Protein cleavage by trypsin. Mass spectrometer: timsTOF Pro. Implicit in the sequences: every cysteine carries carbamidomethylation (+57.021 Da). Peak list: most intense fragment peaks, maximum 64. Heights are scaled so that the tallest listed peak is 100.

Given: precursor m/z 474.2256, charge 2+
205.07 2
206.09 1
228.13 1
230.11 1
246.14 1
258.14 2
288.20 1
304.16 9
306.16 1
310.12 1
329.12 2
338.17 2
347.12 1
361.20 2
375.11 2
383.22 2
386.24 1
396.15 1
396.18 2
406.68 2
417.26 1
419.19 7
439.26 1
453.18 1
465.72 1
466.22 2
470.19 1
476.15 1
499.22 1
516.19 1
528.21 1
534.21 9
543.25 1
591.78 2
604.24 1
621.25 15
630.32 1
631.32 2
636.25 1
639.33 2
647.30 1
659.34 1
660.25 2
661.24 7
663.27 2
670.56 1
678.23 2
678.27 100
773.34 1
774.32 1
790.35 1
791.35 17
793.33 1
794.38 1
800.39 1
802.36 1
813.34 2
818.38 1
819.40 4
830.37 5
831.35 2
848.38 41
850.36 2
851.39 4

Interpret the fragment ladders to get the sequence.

Precursor m/z 474.2256, charge 2+, neutral mass 946.437 Da.

y series, C-terminal end first, starting from the mass of water plus a proton (19.018):
y2 304.16: +285.14 = possibly E + R, or V + W
y3 419.19: +115.03 = D
y4 534.21: +115.02 = D
y5 621.25: +87.04 = S
y6 678.27: +57.02 = G
y7 791.35: +113.08 = L/I
y8 848.38: +57.03 = G
Subtract the last y ion from the whole peptide (MH+): 99.06 = V

Reading, N- to C-terminus: VGLGSDD<285.14> (unresolved stretches are given as masses). Leu and Ile weigh the same, so both are written L.

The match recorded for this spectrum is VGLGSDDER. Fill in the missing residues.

285.14 Da is ER, whose residues add up to 285.144.
The peptide's calculated mass is 946.436 Da.

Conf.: near certain, 99%
Peak identities: y2 (304.16), y3 (419.19), y4 (534.21), y5 (621.25), y6 (678.27), y7 (791.35), y7++ (396.18), y8 (848.38), b8 (773.34), y6-H2O (660.25), y6-NH3 (661.24), y7-NH3 (774.32), y8-H2O (830.37), y8-NH3 (831.35), int GLG (228.13), int LGS (258.14), int GSDD (375.11)